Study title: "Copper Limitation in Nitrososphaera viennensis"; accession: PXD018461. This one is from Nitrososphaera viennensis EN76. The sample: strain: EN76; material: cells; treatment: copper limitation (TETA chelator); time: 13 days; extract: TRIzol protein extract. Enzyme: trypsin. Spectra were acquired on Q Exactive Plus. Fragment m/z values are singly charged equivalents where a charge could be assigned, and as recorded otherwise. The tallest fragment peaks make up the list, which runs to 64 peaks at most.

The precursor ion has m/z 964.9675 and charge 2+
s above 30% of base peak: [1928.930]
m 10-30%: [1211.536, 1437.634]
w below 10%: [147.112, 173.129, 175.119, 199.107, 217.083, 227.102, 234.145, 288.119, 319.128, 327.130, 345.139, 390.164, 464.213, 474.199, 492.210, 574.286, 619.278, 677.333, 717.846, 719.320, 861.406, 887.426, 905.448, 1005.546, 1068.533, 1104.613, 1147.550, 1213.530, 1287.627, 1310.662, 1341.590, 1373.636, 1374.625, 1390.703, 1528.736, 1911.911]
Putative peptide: ASIEGIPREDLEHFC(cam)R (prob. 90%)
Precursor mass error: -0.3 ppm
Share of listed intensity explained: 54%
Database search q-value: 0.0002
Precursor neutral mass: 1927.920 Da
Residues whose order the peaks leave open: A1-E4, G5-D10, L11-E12, H13-C15
Ion assignments:
175.119: y1
619.278: y4
861.406: y6
1068.533: b10
1310.662: b12
1528.736: y12
1928.930: precursor